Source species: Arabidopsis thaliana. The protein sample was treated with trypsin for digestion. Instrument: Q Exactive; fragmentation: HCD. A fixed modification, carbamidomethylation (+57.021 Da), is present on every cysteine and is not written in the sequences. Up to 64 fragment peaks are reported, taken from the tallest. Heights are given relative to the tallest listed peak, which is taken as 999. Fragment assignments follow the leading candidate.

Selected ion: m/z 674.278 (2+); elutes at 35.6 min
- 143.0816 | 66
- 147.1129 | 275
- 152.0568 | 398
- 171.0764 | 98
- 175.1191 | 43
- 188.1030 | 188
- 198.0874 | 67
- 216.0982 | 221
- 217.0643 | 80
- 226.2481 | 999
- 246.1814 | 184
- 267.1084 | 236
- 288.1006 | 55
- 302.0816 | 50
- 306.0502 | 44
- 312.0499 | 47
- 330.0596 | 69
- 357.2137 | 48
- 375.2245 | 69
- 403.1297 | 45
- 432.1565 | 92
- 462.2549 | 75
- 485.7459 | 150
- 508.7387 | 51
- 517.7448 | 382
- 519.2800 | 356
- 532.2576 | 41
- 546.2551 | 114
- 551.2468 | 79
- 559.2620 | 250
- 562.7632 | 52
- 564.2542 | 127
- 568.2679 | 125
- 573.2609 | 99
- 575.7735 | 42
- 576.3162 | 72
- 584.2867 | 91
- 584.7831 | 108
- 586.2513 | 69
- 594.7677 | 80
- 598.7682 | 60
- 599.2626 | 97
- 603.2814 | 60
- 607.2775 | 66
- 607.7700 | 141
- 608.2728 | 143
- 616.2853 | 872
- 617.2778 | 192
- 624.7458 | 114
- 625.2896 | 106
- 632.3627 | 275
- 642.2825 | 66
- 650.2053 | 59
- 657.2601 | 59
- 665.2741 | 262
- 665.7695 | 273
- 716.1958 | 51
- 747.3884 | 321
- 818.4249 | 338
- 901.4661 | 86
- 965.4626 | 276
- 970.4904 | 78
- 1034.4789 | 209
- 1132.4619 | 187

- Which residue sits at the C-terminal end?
  Lysine, symbol K.

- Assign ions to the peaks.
  - y1 +K, 147.1129
- y2 +V, 246.1814
- y3 +E, 375.2245
- y4 +S, 462.2549
- y5 +G, 519.2800
- y6 +L, 632.3627
- y7 +D, 747.3884
- y8 +A, 818.4249
- y9 +M[Oxidation], 965.4626
- y10 +S[Phospho], 1132.4619
- b2 +NT, 216.0982
- b6, 716.1958
- y3-H2O, 357.2137
- y9-CH4SO, 901.4661
- y10-H3PO4, 1034.4789
- y10-H3PO4++, 517.7448
- y11-H3PO4++, 568.2679
- b2-H2O, 198.0874
- b4-H3PO4, 432.1565
- a2, 188.1030
- p-H3PO4++, 625.2896
- p-CH4SO++, 642.2825
- p-H2O++, 665.2741
- p-NH3++, 665.7695

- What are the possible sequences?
  NTS[Phospho]M[Oxidation]ADLGSEVK
ID confidence: firm
Other candidates: none

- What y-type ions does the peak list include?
  y1, y2, y3, y4, y5, y6, y7, y8, y9 and y10.